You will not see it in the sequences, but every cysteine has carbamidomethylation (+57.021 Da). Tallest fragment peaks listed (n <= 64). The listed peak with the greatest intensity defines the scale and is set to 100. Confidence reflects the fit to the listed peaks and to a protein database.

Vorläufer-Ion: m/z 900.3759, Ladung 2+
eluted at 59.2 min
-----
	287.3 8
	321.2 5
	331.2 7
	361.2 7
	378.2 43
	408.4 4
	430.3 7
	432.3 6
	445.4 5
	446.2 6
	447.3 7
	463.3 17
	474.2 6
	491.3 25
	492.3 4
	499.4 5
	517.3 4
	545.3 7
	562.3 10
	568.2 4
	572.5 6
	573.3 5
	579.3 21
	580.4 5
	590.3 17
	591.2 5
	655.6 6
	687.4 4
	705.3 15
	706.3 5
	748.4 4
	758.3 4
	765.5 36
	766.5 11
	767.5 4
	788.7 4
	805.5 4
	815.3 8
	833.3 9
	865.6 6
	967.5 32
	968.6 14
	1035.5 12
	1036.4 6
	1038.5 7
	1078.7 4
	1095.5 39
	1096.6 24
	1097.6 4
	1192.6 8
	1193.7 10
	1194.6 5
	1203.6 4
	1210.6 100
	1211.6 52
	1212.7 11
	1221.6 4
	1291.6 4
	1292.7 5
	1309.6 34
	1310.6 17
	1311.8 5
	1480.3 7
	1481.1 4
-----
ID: CCGLVN[Deamidated]GASDWGNNFK
Confidence: 99%
Lower-ranked matches: none close
Formula: C75H110N22O26S2
Error: -1.7 ppm
Intensity explained: 80%
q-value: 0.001
Order not shown by the fragments: S9-D10, G12-N13, N14-K16
Fragment assignments:
-----
	287.3 8 none
	321.2 5 b2
	331.2 7 none
	361.2 7 none
	378.2 43 b3
	408.4 4 y3
	430.3 7 none
	432.3 6 none
	445.4 5 none
	446.2 6 none
	447.3 7 none
	463.3 17 a4
	474.2 6 b4-NH3
	491.3 25 b4
	492.3 4 b4 13C
	499.4 5 none
	517.3 4 none
	545.3 7 none
	562.3 10 a5 or y5-NH3
	568.2 4 none
	572.5 6 none
	573.3 5 none
	579.3 21 y5
	580.4 5 y5 13C
	590.3 17 b5
	591.2 5 b5 13C
	655.6 6 y12^2+
	687.4 4 b6-H2O
	705.3 15 b6
	706.3 5 b6 13C
	748.4 4 y6-NH3
	758.3 4 none
	765.5 36 y6
	766.5 11 y6 13C
	767.5 4 none
	788.7 4 none
	805.5 4 a8
	815.3 8 b8-H2O
	833.3 9 b8
	865.6 6 none
	967.5 32 y8
	968.6 14 y8 13C
	1035.5 12 b10
	1036.4 6 b10 13C
	1038.5 7 y9
	1078.7 4 none
	1095.5 39 y10
	1096.6 24 y10 13C
	1097.6 4 none
	1192.6 8 y11-H2O
	1193.7 10 none
	1194.6 5 none
	1203.6 4 b11-H2O
	1210.6 100 y11
	1211.6 52 y11 13C
	1212.7 11 none
	1221.6 4 b11
	1291.6 4 y12-H2O
	1292.7 5 y12-NH3
	1309.6 34 y12
	1310.6 17 y12 13C
	1311.8 5 none
	1480.3 7 none
	1481.1 4 none
-----

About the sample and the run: Derived from Sus scrofa domesticus. Recorded for this sample: strain: Pietrain; material: epididymal spermatozoa; health: mature fertile; fraction: gel band 14; extract: SDS extraction, SDS-PAGE in-gel tryptic digest. The proteins were cleaved with trypsin. The instrument in this experiment was LTQ Orbitrap Velos; ions were fragmented by CID. Low-resolution MS/MS; allow 0.5 m/z on fragment masses.